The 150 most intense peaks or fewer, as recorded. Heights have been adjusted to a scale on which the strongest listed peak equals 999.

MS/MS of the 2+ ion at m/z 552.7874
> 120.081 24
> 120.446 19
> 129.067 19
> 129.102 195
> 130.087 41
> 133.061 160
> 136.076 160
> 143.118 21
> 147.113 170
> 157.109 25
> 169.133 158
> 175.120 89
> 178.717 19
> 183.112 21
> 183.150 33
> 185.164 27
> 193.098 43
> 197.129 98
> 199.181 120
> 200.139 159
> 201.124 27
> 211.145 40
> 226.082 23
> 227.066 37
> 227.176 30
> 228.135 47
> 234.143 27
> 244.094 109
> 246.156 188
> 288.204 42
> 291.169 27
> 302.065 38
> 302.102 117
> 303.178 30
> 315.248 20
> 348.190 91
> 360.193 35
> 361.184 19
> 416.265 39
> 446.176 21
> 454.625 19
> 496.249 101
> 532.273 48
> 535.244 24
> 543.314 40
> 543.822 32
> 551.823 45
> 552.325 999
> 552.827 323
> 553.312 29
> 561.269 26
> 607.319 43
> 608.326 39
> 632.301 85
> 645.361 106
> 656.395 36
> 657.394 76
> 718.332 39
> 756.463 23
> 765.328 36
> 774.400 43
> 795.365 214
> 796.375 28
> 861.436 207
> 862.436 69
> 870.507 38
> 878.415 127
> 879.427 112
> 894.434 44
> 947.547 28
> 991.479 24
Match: IPVYAEADAR
Match confidence: near certain
PTMs: none | Theoretical neutral mass: 1103.5611 Da | Bond coverage: 8 of 9 | Neutral mass: 1103.560 Da | Order not shown by the fragments: E6-A7
Annotated peaks:
* 795.365 = y7
* 246.156 = y2
* 136.076 = immonium Y
* 496.249 = y9 2+
* 175.120 = y1
* 632.301 = y6
* 894.434 = y8
* 211.145 = b2
* 360.193 = int(PVY)
* 183.150 = a2
* 796.375 = y7 iso1
* 561.269 = y5
* 157.109 = y1-H2O
* 991.479 = y9
* 361.184 = y3

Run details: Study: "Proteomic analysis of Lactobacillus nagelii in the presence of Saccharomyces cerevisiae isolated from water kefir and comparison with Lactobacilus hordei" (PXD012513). Conditions of this sample: organism: Liquorilactobacillus hordei; strain: TMW 1.1822; material: whole culture cells; treatment: none (single culture); time: 10 hour; medium: water kefir medium. Proteolysis was carried out with trypsin. The fragmentation method was HCD, and the measurements were made on Q Exactive HF.